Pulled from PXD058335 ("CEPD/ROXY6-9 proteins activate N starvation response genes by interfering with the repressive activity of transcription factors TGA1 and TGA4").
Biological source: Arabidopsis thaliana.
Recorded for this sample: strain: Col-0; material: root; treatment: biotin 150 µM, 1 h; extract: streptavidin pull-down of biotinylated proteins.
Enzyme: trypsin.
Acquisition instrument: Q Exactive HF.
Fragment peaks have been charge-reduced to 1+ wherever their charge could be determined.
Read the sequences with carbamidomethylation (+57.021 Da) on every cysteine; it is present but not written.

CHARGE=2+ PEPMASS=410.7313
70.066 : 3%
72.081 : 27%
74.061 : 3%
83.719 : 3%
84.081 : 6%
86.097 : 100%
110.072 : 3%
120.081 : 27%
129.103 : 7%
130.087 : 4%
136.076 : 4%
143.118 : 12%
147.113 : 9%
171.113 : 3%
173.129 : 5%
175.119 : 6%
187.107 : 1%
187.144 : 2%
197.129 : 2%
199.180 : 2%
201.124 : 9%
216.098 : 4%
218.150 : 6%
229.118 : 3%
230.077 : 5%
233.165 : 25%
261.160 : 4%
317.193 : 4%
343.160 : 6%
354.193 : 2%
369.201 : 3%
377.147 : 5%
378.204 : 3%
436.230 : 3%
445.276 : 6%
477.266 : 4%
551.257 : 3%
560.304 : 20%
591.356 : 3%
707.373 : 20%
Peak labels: y1 (147.113) | y2 (218.150) | y4 (445.276) | y5 (560.304) | y6 (707.373) | y6++ (354.193) | b2 (261.160) | y1-H2O (129.103) | y1-NH3 (130.087) | y2-NH3 (201.124) | a2 (233.165) | internal DN (230.077) | internal DNL (343.160) | internal FDN (377.147) | imm K-NH3 (84.081) | imm L/I (86.097) | imm F (120.081)
Match: LFDNLAK (prob. 0.99)
Modified residues: none
Chemical formula: C38H61N9O11
Calculated mass: 819.4491 Da
Backbone bonds with an ion: 5 of 6
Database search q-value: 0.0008
Precursor neutral mass: 819.448 Da
Residues the ladder does not order: N4-L5